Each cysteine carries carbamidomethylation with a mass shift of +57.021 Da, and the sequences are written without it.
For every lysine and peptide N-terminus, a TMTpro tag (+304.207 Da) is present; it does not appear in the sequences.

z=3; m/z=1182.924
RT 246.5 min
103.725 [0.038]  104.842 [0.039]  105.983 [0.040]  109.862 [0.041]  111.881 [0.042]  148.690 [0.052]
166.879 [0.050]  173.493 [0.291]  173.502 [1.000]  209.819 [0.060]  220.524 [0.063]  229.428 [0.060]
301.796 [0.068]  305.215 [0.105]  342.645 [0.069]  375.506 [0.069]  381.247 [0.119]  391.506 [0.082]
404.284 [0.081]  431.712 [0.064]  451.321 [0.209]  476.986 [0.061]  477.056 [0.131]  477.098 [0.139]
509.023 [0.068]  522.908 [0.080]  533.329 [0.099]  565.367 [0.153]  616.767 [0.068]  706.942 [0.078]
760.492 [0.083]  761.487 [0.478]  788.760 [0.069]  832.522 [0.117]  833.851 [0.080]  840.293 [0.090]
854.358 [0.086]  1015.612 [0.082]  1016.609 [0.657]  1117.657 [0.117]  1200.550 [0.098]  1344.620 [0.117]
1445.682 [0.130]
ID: VEFDEEFSGTPAEGTGEETLTPSAPVNK
Est. probability: 90%
Modified residues: only the fixed ones
Share of listed intensity explained: 42%
Backbone bonds with an ion: 10 of 27
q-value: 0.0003
From protein: DNA topoisomerase 2-beta (Top2b, Q64511)
Measured neutral mass: 3545.750 Da
Explained peaks: 451.321 y1 +K, 565.367 y2 +N, 761.487 y4 +PV, 381.247 y4^2, 832.522 y5 +A, 1016.609 y7 +PS, 1117.657 y8 +T, 404.284 b1 +V, 533.329 b2 +E, 1344.620 b9, 1445.682 b10 +T, 305.215 cleaved tag

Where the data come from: Taxonomy: Mus musculus. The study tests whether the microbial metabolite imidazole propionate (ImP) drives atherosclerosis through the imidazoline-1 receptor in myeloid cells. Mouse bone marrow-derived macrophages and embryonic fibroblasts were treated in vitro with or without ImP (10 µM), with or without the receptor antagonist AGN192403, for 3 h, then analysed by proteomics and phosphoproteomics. The protease used was trypsin. Instrument and fragmentation method: Orbitrap Fusion, HCD.